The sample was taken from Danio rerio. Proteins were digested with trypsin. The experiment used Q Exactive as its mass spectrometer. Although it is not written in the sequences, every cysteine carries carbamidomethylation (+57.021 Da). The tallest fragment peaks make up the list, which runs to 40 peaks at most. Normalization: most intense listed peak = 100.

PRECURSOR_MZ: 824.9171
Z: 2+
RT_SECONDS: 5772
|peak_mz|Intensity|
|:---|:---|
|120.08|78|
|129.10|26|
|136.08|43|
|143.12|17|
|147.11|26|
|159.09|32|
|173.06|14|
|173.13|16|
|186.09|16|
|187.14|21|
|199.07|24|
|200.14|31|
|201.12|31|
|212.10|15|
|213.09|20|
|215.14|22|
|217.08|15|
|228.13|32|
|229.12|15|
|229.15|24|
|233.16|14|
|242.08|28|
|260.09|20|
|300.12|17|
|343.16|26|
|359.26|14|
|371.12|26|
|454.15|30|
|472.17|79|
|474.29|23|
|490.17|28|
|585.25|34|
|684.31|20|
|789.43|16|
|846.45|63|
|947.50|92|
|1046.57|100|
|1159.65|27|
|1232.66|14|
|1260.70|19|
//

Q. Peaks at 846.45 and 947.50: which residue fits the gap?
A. Subtraction gives 101.05, which matches the residue mass of threonine (T) (101.05).

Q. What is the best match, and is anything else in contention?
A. DGSETIVTGSLDDLVK
Confidence: 0.99

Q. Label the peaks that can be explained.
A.
y1 147.11
y3 359.26
y4 474.29
y7 789.43
y8 846.45
y9 947.50
y10 1046.57
y11 1159.65
y12 1260.70
b2 173.06
b3 260.09
b5 490.17
y1-H2O 129.10
y2-NH3 229.15
b3-H2O 242.08
b4-H2O 371.12
b5-H2O 472.17
b6-H2O 585.25
b7-H2O 684.31
internal VT-CO 173.13
internal TI-CO 187.14
internal SE-H2O 199.07
internal VT 201.12
internal TI 215.14
internal SE 217.08
internal LD 229.12

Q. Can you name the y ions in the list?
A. y1, y3, y4, y7, y8, y9, y10, y11 and y12.